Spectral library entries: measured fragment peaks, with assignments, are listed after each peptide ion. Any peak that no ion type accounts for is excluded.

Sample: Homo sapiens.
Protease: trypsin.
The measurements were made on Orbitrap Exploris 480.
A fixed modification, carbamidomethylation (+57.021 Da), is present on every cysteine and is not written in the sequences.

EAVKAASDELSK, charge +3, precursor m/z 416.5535
129.102|1.000 "y1-H2O"
130.086|0.139 "y1-NH3"
147.113|0.257 "y1"
173.093|0.078 "a2"
183.077|0.122 "b2-H2O"
216.136|0.133 "y2-H2O"
234.145|0.473 "y2"
347.228|0.241 "y3"
410.239|0.057 "b4-H2O"
458.259|0.110 "y4-H2O"
474.750|0.139 "y9++"
476.276|0.195 "y4"
481.277|0.459 "b5-H2O"
552.312|0.194 "b6-H2O"
573.292|0.061 "y5-H2O"
591.300|0.186 "y5"
678.333|0.227 "y6"
749.368|0.069 "y7"
754.379|0.056 "b8-H2O"
820.405|0.152 "y8"
Confidence: 99%

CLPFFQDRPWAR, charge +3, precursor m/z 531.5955
120.081|0.028 "imm. F"
133.043|0.106 "a1"
175.119|0.086 "y1"
217.133|0.111 "int(PF-CO)"
245.128|0.075 "int(PF)"
246.127|0.726 "a2"
274.122|0.058 "b2"
343.199|0.065 "y5++"
392.199|0.011 "y6-NH3++"
440.559|0.061 "y10+++"
464.740|0.018 "y7++"
529.288|0.075 "y4"
538.275|0.114 "y8++"
611.811|0.144 "y9++"
635.284|0.037 "int(PFFQD)"
651.335|0.019 "y10-H2O++"
651.823|0.070 "y10-NH3++"
660.336|1.000 "y10++"
668.364|0.019 "y5-NH3"
685.388|0.056 "y5"
716.882|0.013 "y11++"
783.392|0.023 "y6-NH3"
791.386|0.017 "int(PFFQDR)"
911.451|0.025 "y7-NH3"
1058.517|0.056 "y8-NH3"
1205.595|0.026 "y9-NH3"
Confidence: 99%